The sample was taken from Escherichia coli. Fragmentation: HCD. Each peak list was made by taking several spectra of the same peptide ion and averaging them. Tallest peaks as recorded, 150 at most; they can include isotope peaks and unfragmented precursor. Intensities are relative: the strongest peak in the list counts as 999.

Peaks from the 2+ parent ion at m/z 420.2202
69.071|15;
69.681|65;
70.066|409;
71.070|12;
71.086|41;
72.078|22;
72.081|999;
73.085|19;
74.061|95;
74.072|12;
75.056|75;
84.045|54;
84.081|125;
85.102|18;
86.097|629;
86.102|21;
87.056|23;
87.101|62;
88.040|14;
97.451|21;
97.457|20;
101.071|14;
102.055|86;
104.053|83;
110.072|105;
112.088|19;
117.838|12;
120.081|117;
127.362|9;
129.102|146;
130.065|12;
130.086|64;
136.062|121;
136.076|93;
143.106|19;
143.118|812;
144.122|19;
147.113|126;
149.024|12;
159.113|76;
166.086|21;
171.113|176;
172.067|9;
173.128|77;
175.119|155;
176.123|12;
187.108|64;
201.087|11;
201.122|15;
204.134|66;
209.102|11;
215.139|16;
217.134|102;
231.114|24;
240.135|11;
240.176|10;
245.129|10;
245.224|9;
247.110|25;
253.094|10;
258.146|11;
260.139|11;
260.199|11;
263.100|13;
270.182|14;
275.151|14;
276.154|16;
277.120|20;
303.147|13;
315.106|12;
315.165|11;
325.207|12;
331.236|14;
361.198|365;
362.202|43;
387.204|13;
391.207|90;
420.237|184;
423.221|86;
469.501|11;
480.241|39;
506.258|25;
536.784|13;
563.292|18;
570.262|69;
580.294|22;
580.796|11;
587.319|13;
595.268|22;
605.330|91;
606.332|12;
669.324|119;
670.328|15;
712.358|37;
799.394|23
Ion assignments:
  147.113 y1
  276.154 y2
  423.221 y3
  570.262 y4
  669.324 y5
  171.113 b2
  270.182 b3
  129.102 y1-H2O
  130.086 y1-NH3
  258.146 y2-H2O
  506.258 y4-CH4SO
  277.120 y4-NH3 2+
  605.330 y5-CH4SO
  143.118 a2
  247.110 internal-VM[Oxidation]
  72.081 Imm-V
  84.045 Imm-E-H2O
  84.081 Imm-K-NH3
  86.097 Imm-L/I
  102.055 Imm-E
  104.053 Imm-M
  120.081 Imm-F
  73.085 Imm-V M+1
  87.101 Imm-L/I M+1
  144.122 a2 M+1
  606.332 y5-CH4SO M+1
  670.328 y5 M+1
Proposed sequence: GIVM[Oxidation]FEK (confident)
Molecular formula: C38H62N8O11S; Intensity explained: 57%; Cleavages seen: 5 of 6; Protein match: Iron-sulfur cluster carrier protein (mrp, P0AF08); Species: Escherichia coli